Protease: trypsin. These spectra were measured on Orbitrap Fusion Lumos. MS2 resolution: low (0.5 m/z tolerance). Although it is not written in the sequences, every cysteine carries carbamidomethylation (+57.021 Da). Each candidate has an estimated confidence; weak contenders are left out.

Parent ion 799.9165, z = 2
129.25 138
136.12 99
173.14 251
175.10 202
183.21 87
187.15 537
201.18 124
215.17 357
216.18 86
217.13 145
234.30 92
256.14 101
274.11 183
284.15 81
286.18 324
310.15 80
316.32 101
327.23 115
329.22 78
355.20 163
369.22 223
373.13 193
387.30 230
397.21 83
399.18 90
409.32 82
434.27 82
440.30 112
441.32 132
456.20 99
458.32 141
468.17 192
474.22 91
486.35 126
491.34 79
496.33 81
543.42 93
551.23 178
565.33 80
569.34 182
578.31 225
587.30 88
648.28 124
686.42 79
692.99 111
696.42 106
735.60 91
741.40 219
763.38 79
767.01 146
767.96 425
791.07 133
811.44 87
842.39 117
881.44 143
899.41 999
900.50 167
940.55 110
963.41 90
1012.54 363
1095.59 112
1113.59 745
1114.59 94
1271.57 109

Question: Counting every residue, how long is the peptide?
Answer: The peptide has 16 residues.

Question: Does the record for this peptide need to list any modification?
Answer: No.

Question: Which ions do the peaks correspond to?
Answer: 136.12 -> imm Y | 217.13 -> y2-NH3 | 234.30 -> y2 | 286.18 -> b3 | 369.22 -> b4-H2O | 387.30 -> b4 | 434.27 -> y4 | 458.32 -> a5 | 468.17 -> b5-H2O | 474.22 -> y5-NH3 | 486.35 -> b5 | 491.34 -> y5 | 569.34 -> b6-H2O | 578.31 -> y6 | 587.30 -> b6 | 741.40 -> y7 | 791.07 -> parent-H2O²⁺ | 842.39 -> y8 | 881.44 -> y9-H2O | 899.41 -> y9 | 900.50 -> y9 iso1 | 1012.54 -> y10 | 1095.59 -> y11-H2O | 1113.59 -> y11 | 1114.59 -> y11 iso1

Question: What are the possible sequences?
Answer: IGDTVTIGTYSGTVSK
P(correct): 0.99
Close rivals: none

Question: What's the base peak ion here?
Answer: m/z 899.41 is identified as y9, representing the last 9 residues (GTYSGTVSK), charge 1+.

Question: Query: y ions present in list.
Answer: y2, y4, y5, y6, y7, y8, y9, y10 and y11.

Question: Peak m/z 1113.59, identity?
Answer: For m/z 1113.59, the assignment is y11: the last 11 residues (TIGTYSGTVSK), charge 1+.

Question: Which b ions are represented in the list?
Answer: b3, b4, b5 and b6.